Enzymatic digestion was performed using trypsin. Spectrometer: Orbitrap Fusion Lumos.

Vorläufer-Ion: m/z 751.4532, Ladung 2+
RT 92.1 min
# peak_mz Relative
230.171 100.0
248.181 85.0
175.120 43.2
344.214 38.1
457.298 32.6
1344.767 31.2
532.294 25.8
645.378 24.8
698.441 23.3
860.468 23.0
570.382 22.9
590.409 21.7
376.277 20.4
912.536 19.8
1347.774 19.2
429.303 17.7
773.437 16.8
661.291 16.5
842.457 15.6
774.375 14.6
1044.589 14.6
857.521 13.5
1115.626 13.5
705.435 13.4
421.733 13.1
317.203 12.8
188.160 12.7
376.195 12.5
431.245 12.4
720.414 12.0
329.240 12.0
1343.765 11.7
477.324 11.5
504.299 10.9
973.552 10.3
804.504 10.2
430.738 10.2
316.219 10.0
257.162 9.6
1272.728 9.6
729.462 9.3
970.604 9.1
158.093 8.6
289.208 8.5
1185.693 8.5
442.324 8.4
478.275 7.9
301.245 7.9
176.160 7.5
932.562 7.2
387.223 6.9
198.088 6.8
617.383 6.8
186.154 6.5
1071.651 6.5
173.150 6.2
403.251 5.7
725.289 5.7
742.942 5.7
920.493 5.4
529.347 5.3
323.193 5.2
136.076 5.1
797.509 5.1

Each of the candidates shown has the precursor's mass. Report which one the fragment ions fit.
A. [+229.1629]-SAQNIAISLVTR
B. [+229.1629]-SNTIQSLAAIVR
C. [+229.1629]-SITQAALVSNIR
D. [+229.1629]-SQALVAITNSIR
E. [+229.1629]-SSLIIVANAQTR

[+229.1629]-SNTIQSLAAIVR, labeled B. Matched b and y ions by option: 3 for A, 16 for B, 3 for C, 3 for D and 3 for E.

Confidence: 99%
Ions assigned: whole tag = 230.17 | y(1) = 175.12 | b(3) = 532.29 | b(4) = 645.38 | b(6) = 860.47 | b(5) = 773.44 | b(6)-H2O = 842.46 | b(8) = 1044.59 | y(8) = 857.52 | b(9) = 1115.63 | b(1) = 317.20 | b(2) = 431.25 | a(3) = 504.30 | b(7) = 973.55 | y(2)-NH3 = 257.16 | y(7) = 729.46 | y(9) = 970.60 | y(1)-NH3 = 158.09 | a(1) = 289.21 | y(11) = 1185.69 | a(4) = 617.38 | y(10) = 1071.65 | a(2) = 403.25 | parent-NH3 2+ = 742.94 | y(5) = 529.35